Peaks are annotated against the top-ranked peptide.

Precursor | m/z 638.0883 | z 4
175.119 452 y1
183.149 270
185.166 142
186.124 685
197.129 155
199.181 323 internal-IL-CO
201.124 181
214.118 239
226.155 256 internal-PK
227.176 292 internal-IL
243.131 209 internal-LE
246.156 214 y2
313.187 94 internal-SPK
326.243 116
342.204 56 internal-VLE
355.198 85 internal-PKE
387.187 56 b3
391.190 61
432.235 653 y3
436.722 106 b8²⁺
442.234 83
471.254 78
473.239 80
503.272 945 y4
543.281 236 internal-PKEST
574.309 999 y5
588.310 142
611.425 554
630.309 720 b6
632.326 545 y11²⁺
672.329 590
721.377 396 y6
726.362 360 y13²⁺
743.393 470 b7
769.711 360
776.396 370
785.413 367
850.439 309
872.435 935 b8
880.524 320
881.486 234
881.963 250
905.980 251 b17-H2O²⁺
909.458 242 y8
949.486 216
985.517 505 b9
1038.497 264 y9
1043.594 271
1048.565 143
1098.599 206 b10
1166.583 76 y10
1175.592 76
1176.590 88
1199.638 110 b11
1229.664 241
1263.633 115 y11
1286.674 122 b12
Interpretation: KEESGVLEILTSPKESTFAAWAR (99%)
Theoretical neutral mass: 2548.3173 Da
Mass error: +2.7 ppm
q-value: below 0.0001
Source protein: Developmental pluripotency-associated protein 2 (Dppa2, Q9CWH0)

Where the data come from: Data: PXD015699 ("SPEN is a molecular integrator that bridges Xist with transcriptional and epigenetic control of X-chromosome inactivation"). The sample was obtained from Mus musculus. The sample: material: nuclear extract; extract: GFP-trap immunoprecipitate. For digestion, trypsin was used. Which instrument and fragmentation? Q Exactive HF-X and HCD.